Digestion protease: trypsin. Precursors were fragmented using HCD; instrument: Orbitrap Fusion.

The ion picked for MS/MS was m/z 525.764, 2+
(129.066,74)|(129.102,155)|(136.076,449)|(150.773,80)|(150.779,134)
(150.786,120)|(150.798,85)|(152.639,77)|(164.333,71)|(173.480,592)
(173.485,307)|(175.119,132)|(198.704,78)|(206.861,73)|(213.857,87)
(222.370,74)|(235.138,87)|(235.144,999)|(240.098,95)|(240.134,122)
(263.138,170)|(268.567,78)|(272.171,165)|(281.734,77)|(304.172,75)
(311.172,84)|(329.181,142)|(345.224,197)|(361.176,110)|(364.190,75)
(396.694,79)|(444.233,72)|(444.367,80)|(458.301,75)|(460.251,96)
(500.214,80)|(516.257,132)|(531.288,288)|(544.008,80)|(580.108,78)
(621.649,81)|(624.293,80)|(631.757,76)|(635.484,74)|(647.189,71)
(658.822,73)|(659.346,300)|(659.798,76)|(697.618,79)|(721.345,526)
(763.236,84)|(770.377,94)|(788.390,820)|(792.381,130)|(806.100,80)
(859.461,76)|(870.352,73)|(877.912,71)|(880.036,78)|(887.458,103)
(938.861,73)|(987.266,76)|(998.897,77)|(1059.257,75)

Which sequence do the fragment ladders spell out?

From precursor m/z 525.764 and charge 2+, the neutral mass comes to 1049.513 Da.

y ladder (C-terminus first), start = water + proton (19.018):
y1 175.119: +156.101 = R
y3 345.224: +170.105 = possibly A + V, or G + L/I (order not shown)
y4 460.251: +115.027 = D
y5 531.288: +71.037 = A
y6 659.346: +128.058 = Q
y7 788.390: +129.044 = E
y8 887.458: +99.068 = V
Step from the last y ion to MH+: 163.06 = Y

These steps get as far as YVEQAD(170.105 Da)R, leaving the gaps open.

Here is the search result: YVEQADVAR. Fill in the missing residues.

170.105: VA, 170.106 by calculation
Whole peptide: calculated 1049.514 Da, measured 1049.513.

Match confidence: firm
Assigned peaks:
136.076 → imm Y
175.119 → y1
235.144 → a2
263.138 → b2
345.224 → y3
364.190 → a3
444.233 → y8²⁺
460.251 → y4
531.288 → y5
659.346 → y6
770.377 → y7-H2O
788.390 → y7
887.458 → y8
Apparently also in the isolation window: EKAPAAFC[+57.0215]R (2+), giving b3 329.181, y5 624.293, y6 721.345, y7 792.381